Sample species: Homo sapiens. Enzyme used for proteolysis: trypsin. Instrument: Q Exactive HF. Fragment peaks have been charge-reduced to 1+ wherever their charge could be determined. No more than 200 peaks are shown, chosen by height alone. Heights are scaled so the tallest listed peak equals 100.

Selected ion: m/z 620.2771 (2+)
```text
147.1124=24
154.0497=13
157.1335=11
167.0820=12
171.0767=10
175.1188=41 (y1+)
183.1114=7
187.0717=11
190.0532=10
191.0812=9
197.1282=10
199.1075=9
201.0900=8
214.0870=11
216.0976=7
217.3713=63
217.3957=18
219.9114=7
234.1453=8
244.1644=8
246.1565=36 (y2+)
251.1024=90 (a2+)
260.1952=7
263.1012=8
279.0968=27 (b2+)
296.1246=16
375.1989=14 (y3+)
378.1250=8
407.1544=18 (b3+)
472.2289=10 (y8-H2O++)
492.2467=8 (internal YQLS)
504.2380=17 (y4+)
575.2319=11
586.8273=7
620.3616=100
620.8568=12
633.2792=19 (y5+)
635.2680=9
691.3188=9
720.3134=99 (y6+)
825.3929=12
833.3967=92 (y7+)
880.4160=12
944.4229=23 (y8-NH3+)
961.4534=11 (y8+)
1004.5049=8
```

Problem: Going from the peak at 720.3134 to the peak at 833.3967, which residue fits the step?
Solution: That is a gap of 113.0833, so it matches leucine or isoleucine (L/I) (residue mass 113.0841).

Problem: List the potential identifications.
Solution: DYQLSEEEAR
Assignment confidence: secure, 99%
Next best: none in contention